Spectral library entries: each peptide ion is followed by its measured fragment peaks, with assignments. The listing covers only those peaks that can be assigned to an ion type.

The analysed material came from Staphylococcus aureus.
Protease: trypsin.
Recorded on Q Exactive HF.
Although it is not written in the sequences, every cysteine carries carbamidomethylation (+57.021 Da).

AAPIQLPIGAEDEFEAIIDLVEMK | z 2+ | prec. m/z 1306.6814
240.1346	10.7 "b3",
242.1500	10.1 "internal-IGA",
278.1544	6.9 "y2",
282.1812	5.0 "internal-API",
325.2234	7.2 "a4",
339.2033	100.0 "internal-PIQ",
353.2198	7.8 "b4",
381.2501	5.0 "internal-LPIG",
389.1864	13.4 "y3-18",
407.1975	6.8 "y3",
410.2403	11.6 "internal-APIQ",
452.2866	21.7 "internal-PIQL",
468.2465	10.0 "internal-PIGAE",
481.2783	14.0 "b5",
506.2647	5.2 "y4",
549.3387	7.0 "internal-PIQLP",
566.3678	11.3 "a6",
583.2722	8.9 "internal-PIGAED",
594.3622	13.8 "b6",
619.3500	11.6 "y5",
734.3750	9.3 "y6",
847.4619	14.8 "y7",
960.5421	9.1 "y8",
1031.5768	8.4 "y9",
1808.8579	11.5 "y16",
2019.0061	33.3 "y18"
Reliability: 0.99

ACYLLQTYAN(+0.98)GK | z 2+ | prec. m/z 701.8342
101.0714	12.4 "immonium Q",
129.1025	44.4 "y1-18",
130.0865	19.7 "y1-17",
136.0759	100.0 "immonium Y",
147.1129	41.4 "y1",
186.1239	11.3 "y2-18",
204.0804	21.4 "a2",
204.1345	42.3 "y2",
232.0752	88.6 "b2",
301.1507	8.3 "y3-18",
319.1613	46.0 "y3",
372.1890	10.7 "y4-18",
390.1985	29.7 "y4",
395.1385	34.6 "b3",
437.1856	10.4 "internal-CYL",
553.2620	18.2 "y5",
654.3098	17.7 "y6",
765.3426	10.1 "y7-17",
895.4524	12.7 "y8"
Reliability: 0.99

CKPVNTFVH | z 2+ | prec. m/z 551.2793
84.0814	47.2 "immonium K-17",
110.0717	48.8 "immonium H",
120.0811	19.9 "immonium F",
133.0432	34.3 "a1",
156.0770	100.0 "y1",
237.1345	4.6 "y2-18",
255.1453	20.3 "y2",
271.1225	39.3 "b2-18",
272.1066	28.2 "b2-17",
289.1331	12.8 "b2",
311.1715	32.3 "internal-PVN",
315.1669	2.9 "internal-VNT",
345.1564	6.4 "internal-NTF-18",
363.1663	11.4 "internal-NTF",
402.2138	7.7 "y3",
412.2194	21.9 "internal-PVNT",
462.2345	7.6 "internal-VNTF",
503.2616	4.5 "y4",
559.2876	14.8 "internal-PVNTF",
617.3042	7.1 "y5",
658.3554	7.6 "internal-PVNTFV",
716.3744	3.3 "y6",
813.4265	13.6 "y7"
Reliability: 0.98

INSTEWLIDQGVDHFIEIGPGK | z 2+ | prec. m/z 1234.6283
202.0823	15.2 "internal-NS",
204.1345	14.1 "y2",
228.1346	23.7 "b2",
272.1761	13.4 "internal-WL-28",
300.1705	18.6 "internal-WL",
301.1873	59.4 "y3",
315.1665	12.2 "b3",
340.1979	10.5 "y4-18",
358.2085	100.0 "y4",
398.2034	14.2 "b4-18",
400.1619	10.2 "internal-DHF",
417.1764	18.3 "internal-TEW",
432.1730	17.9 "internal-NSTE",
471.2929	37.0 "y5",
504.2092	10.1 "internal-STEW",
527.2500	15.2 "b5-18",
545.2568	11.1 "b5",
582.3249	12.1 "y6-18",
600.3345	28.0 "y6",
713.3242	14.2 "b6-18",
713.4196	24.2 "y7",
714.3109	25.5 "b6-17",
731.3326	25.1 "b6",
827.3978	15.6 "b7-17",
844.4180	17.1 "b7",
860.4867	20.2 "y8",
997.5444	40.1 "y9",
1112.5718	17.3 "y10",
1268.6550	35.8 "y12",
1378.7015	9.8 "y13-18",
1379.6940	27.4 "y13-17",
1396.7178	16.6 "y13",
1493.7273	11.2 "y14-18",
1511.7476	39.1 "y14",
1606.8167	10.1 "y15-18",
1624.8303	37.6 "y15",
1737.9221	20.5 "y16",
1923.9781	10.5 "y17"
Reliability: 0.99